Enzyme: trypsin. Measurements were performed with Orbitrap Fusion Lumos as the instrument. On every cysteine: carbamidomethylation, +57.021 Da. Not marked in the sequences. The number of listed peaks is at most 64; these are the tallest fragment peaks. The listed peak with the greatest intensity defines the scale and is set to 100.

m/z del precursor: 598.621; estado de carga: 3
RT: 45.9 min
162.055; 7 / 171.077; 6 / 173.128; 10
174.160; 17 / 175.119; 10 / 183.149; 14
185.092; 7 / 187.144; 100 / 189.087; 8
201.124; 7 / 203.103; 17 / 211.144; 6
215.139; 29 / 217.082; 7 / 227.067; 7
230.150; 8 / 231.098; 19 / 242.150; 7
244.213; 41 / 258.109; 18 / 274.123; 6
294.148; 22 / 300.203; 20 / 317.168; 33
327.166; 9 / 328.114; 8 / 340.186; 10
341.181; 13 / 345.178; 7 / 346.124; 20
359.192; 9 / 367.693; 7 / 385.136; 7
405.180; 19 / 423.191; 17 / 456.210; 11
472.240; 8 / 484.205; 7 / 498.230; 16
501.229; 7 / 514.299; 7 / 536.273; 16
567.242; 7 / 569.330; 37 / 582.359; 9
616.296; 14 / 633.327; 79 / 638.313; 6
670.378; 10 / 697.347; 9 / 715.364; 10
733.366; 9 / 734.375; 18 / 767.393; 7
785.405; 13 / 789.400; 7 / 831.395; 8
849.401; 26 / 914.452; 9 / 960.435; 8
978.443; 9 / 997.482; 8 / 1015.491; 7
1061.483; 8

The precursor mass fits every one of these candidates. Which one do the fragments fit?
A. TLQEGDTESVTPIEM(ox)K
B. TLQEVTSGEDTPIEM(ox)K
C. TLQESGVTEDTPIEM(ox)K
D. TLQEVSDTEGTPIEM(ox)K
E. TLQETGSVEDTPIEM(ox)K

Candidate C, TLQESGVTEDTPIEM(ox)K. The b and y ion matches total 9 for A, 11 for B, 13 for C, 9 for D and 11 for E.

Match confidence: 99%
Explained peaks:
m/z 294.15: y2
m/z 423.19: y3
m/z 536.27: y4
m/z 633.33: y5
m/z 317.17: y5^2+
m/z 734.38: y6
m/z 367.69: y6^2+
m/z 849.40: y7
m/z 978.44: y8
m/z 215.14: b2
m/z 472.24: b4
m/z 616.30: b6
m/z 715.36: b7
m/z 230.15: y2-64
m/z 359.19: y3-64
m/z 405.18: y3-18
m/z 569.33: y5-64
m/z 670.38: y6-64
m/z 785.41: y7-64
m/z 831.40: y7-18
m/z 914.45: y8-64
m/z 960.44: y8-18
m/z 1015.49: y9-64
m/z 1061.48: y9-18
m/z 697.35: b7-18
m/z 187.14: a2
m/z 173.13: internal-VT-28
m/z 183.15: internal-PI-28
m/z 189.09: internal-ES-28
m/z 201.12: internal-VT
m/z 203.10: internal-TE-28
m/z 211.14: internal-PI
m/z 217.08: internal-ES
m/z 231.10: internal-TE
m/z 242.15: internal-LQ
m/z 258.11: internal-QE
m/z 328.11: internal-TED-18
m/z 340.19: internal-PIE
m/z 345.18: internal-SGVT
m/z 346.12: internal-TED